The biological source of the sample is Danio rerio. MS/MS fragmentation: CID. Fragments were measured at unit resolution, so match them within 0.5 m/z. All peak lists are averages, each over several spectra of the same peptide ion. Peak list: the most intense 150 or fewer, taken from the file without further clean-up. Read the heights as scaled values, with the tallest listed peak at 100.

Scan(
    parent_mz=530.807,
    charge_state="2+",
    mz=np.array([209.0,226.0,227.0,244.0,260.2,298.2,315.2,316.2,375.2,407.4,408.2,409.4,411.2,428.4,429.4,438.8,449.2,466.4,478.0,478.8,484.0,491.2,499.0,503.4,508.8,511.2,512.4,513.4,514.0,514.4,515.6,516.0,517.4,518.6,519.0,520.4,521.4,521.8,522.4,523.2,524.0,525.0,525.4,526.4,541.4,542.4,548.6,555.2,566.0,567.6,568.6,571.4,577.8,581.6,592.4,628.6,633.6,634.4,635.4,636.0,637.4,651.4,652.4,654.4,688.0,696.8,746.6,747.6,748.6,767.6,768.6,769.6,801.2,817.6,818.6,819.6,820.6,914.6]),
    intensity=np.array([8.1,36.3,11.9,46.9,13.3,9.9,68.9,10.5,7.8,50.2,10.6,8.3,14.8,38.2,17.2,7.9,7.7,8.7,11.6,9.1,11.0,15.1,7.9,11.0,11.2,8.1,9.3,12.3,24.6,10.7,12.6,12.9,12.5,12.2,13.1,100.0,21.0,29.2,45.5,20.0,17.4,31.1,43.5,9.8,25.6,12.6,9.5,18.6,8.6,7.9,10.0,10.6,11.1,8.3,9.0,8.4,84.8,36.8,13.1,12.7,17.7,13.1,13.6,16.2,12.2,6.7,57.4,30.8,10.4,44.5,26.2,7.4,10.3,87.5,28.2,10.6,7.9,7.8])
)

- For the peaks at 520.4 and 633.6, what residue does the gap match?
  Measured gap 113.2 versus residue mass 113.1: a match to leucine or isoleucine (L/I).

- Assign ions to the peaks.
  260.2 y2; 298.2 b3-NH3; 315.2 b3; 407.4 y3; 408.2 y3 13C; 428.4 b4; 503.4 y4-NH3; 520.4 y4; 521.4 y4 13C; 521.8 precursor-H2O++; 541.4 b5; 633.6 y5; 634.4 y5 13C; 637.4 b6-NH3; 654.4 b6; 746.6 y6; 747.6 y6 13C; 817.6 y7; 818.6 y7 13C; 914.6 b8

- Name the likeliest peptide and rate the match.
  NEALLLM[+15.9949]IK (prob. 0.99)

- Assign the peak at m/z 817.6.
  That peak, m/z 817.6, is y7: the last 7 residues (ALLLMIK), charge 1+.

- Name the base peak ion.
  The peak at m/z 520.4 is y4: the last 4 residues (LMIK), charge 1+.